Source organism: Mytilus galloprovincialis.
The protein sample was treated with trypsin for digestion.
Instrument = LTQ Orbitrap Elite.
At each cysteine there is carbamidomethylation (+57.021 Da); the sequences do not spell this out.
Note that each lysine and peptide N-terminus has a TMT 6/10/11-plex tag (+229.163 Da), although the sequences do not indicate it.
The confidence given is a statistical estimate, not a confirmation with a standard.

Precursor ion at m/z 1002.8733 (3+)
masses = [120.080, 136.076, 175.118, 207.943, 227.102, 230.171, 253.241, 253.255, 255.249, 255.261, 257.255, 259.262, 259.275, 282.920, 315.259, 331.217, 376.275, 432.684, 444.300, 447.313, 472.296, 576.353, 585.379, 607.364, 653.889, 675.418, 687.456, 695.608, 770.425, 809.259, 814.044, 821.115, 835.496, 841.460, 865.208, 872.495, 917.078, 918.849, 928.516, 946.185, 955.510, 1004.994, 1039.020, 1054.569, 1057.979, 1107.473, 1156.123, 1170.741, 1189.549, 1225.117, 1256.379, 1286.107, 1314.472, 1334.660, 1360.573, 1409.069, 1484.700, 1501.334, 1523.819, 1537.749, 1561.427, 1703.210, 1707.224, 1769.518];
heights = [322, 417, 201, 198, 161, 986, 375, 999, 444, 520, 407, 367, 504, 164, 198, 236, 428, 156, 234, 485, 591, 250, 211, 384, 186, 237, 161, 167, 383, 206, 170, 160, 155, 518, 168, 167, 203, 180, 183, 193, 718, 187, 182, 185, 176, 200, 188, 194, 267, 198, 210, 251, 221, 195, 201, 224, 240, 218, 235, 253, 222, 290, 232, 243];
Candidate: TIYYANVNEDAFISSIVTTVEAK
Est. probability: 99%
Modifications: only the fixed ones
Calculated monoisotopic mass: 3005.6003 Da
Precursor mass error: -0.7 ppm
Share of listed intensity explained: 31%
Bonds covered: 11 of 22
Source protein: Uncharacterized protein (MGAL_10B068436, A0A8B6HIH3)
Protein positions: 1124-1146
Taxon: Mytilus galloprovincialis
Precursor neutral mass: 3005.598 Da
Labelled peaks:
- imm F, 120.08
- imm Y, 136.08
- cleaved tag, 230.17
- b1, 331.22
- y1, 376.28
- b2, 444.30
- y2, 447.31
- y3, 576.35
- b3, 607.36
- y4, 675.42
- b4, 770.43
- b5, 841.46
- b6, 955.51
- b7, 1054.57